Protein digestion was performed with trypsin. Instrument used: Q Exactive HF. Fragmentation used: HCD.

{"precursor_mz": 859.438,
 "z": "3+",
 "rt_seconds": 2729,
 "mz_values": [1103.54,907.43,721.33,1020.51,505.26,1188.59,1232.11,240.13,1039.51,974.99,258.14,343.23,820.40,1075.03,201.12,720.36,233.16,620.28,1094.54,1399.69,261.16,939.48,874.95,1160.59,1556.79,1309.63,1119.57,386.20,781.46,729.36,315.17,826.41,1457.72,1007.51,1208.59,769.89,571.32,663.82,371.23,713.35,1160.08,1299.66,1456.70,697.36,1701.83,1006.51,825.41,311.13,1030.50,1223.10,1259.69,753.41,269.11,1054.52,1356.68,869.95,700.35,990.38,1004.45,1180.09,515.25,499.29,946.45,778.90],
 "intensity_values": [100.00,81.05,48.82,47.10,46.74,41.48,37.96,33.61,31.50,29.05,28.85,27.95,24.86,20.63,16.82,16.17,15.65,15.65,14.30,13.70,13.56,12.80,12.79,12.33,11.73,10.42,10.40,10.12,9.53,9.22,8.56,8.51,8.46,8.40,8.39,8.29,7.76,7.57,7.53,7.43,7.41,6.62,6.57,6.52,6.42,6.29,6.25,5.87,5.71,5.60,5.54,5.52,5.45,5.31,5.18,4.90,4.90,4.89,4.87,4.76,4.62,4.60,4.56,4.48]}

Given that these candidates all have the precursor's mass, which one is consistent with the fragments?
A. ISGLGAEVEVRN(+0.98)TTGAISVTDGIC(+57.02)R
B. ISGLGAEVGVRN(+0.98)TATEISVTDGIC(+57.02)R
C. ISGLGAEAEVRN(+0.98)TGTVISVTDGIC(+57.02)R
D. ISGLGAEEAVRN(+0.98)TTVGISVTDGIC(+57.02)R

Option C. Matched b and y fragment ions: 19 for A, 19 for B, 27 for C and 22 for D.

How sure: 0.95
Assigned peaks:
201.12 b2
240.13 b3-H2O
258.14 b3
315.17 int(SGLG)
343.23 a4
371.23 b4
499.29 b6
505.26 y4
620.28 y5
720.36 b15-H2O++
721.33 y6
729.36 b15++
769.89 b16-H2O++
778.90 b16++
820.40 y7
825.41 y15++
869.95 b18-H2O++
874.95 y16++
907.43 y8
939.48 y17++
974.99 y18++
1020.51 y9
1030.50 y19-H2O++
1039.51 y19++
1075.03 y20++
1094.54 y21-H2O++
1103.54 y21++
1119.57 y10
1160.08 y22++
1160.59 y22++ M+1
1180.09 y23-NH3++
1188.59 y23++
1223.10 y24-H2O++
1232.11 y24++
1299.66 b13
1356.68 b14
1457.72 b15
1556.79 b16